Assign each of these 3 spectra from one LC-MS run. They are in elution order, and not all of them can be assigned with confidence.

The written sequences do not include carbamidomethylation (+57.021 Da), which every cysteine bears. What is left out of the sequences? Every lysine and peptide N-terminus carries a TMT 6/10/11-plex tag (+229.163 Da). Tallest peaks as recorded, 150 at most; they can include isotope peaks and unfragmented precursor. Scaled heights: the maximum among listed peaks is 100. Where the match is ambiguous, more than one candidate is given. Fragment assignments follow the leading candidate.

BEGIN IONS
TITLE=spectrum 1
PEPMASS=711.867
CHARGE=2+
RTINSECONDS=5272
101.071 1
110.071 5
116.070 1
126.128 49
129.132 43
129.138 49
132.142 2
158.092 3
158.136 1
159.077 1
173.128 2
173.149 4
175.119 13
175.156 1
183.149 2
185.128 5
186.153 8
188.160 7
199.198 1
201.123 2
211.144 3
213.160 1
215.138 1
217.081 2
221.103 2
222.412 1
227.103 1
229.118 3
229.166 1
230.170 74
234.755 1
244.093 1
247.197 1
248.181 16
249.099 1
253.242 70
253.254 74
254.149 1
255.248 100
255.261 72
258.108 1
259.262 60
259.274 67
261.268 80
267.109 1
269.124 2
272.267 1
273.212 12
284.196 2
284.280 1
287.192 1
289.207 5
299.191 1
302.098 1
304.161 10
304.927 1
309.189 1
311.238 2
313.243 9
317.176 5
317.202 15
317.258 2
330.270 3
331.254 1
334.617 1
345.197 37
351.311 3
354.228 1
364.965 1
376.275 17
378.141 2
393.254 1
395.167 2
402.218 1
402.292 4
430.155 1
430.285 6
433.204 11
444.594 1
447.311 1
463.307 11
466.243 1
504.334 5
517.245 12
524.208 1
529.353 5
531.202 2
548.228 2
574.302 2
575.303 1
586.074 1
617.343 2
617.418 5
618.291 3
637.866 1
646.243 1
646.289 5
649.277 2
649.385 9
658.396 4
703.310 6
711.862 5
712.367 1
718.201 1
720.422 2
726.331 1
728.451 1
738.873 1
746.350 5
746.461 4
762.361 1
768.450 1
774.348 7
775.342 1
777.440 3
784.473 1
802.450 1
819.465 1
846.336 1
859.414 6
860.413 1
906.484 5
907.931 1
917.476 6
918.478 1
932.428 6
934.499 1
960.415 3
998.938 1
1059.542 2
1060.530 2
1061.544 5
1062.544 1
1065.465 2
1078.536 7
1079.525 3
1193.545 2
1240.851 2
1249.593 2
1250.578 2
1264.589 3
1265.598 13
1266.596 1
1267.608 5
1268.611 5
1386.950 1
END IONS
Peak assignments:
376.28 → y1 +K
463.31 → y2 +S
649.39 → y3 +W
720.42 → y4 +A
777.44 → y5 +G
906.48 → y6 +E
1078.54 → y8 +GD
345.20 → b1 +N[Deamidated]
402.22 → b2 +G
517.25 → b3 +D
646.29 → b4 +E
703.31 → b5 +G
774.35 → b6 +A
960.42 → b7 +W
1060.53 → y8-H2O
317.20 → a1
618.29 → a4
746.35 → a6
932.43 → a7
711.86 → precursor++
230.17 → tag ion
126.13 → reporter
129.13 → reporter
129.14 → reporter
712.37 → precursor++ isotope
Interpretation: N[Deamidated]GDEGAWSK
Confidence: 0.90
Formula: C56[13C]8H97N13[15N]2O21 | Calculated monoisotopic mass: 1421.7193 Da

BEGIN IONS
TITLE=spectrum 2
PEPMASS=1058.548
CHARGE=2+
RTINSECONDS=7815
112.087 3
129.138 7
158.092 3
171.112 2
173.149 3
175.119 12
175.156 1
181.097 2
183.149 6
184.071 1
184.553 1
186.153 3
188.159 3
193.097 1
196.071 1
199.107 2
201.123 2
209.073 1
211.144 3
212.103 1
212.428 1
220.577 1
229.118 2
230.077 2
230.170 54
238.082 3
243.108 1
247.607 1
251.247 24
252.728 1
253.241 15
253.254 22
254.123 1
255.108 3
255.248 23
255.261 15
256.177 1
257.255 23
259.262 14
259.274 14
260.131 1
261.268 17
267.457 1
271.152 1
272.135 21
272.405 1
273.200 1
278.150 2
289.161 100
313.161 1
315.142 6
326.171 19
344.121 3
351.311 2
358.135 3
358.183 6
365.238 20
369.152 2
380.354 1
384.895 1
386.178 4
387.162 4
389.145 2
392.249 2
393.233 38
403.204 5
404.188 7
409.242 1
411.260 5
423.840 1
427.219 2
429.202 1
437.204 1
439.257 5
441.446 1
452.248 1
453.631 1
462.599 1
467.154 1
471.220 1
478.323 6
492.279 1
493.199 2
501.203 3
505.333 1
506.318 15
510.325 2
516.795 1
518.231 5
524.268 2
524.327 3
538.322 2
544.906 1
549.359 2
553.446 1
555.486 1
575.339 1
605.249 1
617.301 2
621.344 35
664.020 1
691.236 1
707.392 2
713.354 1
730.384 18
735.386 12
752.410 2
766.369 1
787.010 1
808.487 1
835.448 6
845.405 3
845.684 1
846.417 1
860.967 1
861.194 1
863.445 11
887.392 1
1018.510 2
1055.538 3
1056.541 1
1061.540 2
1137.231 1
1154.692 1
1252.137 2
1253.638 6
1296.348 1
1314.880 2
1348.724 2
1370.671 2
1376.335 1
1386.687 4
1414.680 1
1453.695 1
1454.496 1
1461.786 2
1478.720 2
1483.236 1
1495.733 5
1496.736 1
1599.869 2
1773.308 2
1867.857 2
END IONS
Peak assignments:
175.12 → y1 +R
289.16 → y2 +N
404.19 → y3 +N[Deamidated]
518.23 → y4 +N
617.30 → y5 +V
730.38 → y6 +I
845.41 → y7 +D
1055.54 → y9 +PI
1253.64 → y11 +PT
1495.73 → y13 +NQ
393.23 → b1 +Y
506.32 → b2 +I
621.34 → b3 +N[Deamidated]
735.39 → b4 +N
863.45 → b5 +Q
1061.54 → b7 +PT
158.09 → y1-NH3
271.15 → y2-H2O
272.14 → y2-NH3
386.18 → y3-H2O
387.16 → y3-NH3
501.20 → y4-NH3
713.35 → y6-NH3
1478.72 → y13-NH3
365.24 → a1
478.32 → a2
707.39 → a4
835.45 → a5
171.11 → internal PT-CO
181.10 → internal PT-H2O
183.15 → internal PI-CO
199.11 → internal PT
201.12 → internal IN[Deamidated]-CO
211.14 → internal PI
229.12 → internal IN[Deamidated]
230.08 → internal N[Deamidated]N
243.11 → internal NQ
326.17 → internal PID
344.12 → internal NN[Deamidated]N
358.14 → internal N[Deamidated]NQ
409.24 → internal PTPI
427.22 → internal TPID
439.26 → internal PIDI
471.22 → internal IN[Deamidated]NQ
524.27 → internal PTPID
538.32 → internal PIDIV
112.09 → imm R-NH3
230.17 → tag ion
129.14 → reporter
1056.54 → y9 isotope
1496.74 → y13 isotope
Interpretation: YIN[Deamidated]NQPTPIDIVNN[Deamidated]NR
Confidence: 0.99
Formula: C89[13C]4H147N24[15N]O31 | Calculated monoisotopic mass: 2115.0799 Da

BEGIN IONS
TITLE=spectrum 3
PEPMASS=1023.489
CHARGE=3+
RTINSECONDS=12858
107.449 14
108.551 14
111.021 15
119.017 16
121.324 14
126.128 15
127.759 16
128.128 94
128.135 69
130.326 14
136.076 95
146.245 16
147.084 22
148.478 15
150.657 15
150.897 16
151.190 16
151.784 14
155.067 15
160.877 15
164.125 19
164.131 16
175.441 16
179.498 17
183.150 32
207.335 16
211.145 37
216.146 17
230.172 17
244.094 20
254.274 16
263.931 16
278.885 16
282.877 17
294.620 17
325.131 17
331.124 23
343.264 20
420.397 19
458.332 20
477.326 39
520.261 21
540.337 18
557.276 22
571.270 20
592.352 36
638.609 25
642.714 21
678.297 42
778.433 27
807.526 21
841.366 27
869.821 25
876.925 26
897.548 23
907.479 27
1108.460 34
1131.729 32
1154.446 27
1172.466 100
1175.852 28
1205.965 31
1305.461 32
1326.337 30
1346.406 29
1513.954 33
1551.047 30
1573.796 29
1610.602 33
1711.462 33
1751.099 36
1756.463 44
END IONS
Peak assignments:
477.33 → y2 +TK
592.35 → y3 +D
778.43 → y4 +W
678.30 → b4
841.37 → b5 +Y
1172.47 → b8 +ESD
557.28 → b3-CH4SO
1154.45 → b8-H2O
136.08 → imm Y
230.17 → tag ion
126.13 → reporter
128.13 → reporter
128.14 → reporter
Interpretation: EM[Oxidation]N[Deamidated]GYESDLYEPLLDQFWDTK
Confidence: 0.80
Other contenders: something unlisted 0.20

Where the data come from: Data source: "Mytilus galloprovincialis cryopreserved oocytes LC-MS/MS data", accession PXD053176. Sample source (organism): Mytilus galloprovincialis. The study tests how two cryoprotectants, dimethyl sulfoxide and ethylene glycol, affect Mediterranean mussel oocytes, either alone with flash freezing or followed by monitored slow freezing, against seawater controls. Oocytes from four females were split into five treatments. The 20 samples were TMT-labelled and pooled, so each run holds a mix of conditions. Sample details: material: oocytes; multiplexed conditions: seawater control, DMSO 1.5 M, ethylene glycol 1.5 M, each cryoprotectant with flash freezing or monitored slow freezing; fraction: 3. The protease here was trypsin. Instrument = LTQ Orbitrap Elite.